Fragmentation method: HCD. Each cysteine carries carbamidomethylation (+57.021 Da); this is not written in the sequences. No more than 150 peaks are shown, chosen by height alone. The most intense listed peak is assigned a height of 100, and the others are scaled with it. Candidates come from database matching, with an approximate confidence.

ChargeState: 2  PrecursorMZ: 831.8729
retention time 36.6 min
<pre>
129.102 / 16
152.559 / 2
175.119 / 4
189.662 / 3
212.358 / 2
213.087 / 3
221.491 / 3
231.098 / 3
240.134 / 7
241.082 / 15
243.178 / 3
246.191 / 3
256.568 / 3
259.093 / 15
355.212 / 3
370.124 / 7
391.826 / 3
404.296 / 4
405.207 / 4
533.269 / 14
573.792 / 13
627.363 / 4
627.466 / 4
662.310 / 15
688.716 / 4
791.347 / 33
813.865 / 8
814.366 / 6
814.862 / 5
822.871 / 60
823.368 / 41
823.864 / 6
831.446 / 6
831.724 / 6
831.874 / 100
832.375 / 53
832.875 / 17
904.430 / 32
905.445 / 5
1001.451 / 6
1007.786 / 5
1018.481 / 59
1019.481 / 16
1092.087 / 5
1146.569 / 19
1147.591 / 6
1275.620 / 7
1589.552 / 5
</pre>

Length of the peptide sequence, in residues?
Residues: 13.

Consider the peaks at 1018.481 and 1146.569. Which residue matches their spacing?
The residue mass of lysine (K) is 128.095, which matches the gap of 128.088.

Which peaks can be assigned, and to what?
y1+ +R 175.119
y3+ +TE 405.207
y4+ +Q 533.269
y5+ +E 662.310
y6+ +E 791.347
y7+ +L 904.430
y8+ +N 1018.481
y9+ +K 1146.569
y9++ 573.792
y10+ +E 1275.620
b2+ +EE 259.093
b8+ 1001.451
b2-H2O+ 241.082
b3-H2O+ 370.124
a2+ 231.098
prec-H2O++ 822.871
prec++ 831.874
prec-H2O++ isotope 823.368
prec-H2O++ 2nd isotope 823.864
prec++ isotope 832.375
prec++ 2nd isotope 832.875
y8+ isotope 1019.481

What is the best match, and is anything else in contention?
EEEEKNLEEQTER
How sure: 0.99